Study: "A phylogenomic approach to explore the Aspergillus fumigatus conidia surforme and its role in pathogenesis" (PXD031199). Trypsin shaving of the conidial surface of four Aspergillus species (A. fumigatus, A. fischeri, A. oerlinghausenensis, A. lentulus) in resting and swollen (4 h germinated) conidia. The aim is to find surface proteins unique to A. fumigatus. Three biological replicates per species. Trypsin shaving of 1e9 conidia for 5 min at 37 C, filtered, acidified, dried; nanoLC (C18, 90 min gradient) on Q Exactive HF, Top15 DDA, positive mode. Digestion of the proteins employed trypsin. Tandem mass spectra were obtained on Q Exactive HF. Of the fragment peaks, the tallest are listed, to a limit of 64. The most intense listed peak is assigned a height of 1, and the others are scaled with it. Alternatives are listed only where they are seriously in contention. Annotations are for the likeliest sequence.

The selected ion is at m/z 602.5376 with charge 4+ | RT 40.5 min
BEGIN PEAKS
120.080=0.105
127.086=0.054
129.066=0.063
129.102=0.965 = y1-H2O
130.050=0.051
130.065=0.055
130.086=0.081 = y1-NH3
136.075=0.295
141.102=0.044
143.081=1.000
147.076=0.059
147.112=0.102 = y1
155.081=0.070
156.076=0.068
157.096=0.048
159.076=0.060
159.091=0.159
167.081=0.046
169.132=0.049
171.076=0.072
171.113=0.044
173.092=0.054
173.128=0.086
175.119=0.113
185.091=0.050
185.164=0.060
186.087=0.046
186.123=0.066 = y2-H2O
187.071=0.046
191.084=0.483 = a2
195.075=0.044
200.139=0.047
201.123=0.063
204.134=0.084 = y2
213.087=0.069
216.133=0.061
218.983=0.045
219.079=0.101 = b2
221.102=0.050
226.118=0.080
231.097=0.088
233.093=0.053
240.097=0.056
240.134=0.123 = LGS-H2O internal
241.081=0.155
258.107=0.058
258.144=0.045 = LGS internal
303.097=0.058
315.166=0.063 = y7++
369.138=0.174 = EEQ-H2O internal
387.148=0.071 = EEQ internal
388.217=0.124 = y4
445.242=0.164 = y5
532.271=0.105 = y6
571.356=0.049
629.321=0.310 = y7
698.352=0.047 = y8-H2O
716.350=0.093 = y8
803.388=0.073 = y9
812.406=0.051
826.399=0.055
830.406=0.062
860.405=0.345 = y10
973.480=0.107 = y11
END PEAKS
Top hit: SMEEQLSKEDEKLGSSPSGPSGK
How sure: 99%
Molecular formula: C98H163N27O41S; Calculated mass: 2406.1220 Da; Precursor error: -0.3 ppm; Bond coverage: 11 of 22; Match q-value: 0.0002; Order not shown by the fragments: S1-M2, E3-K12, P20-S21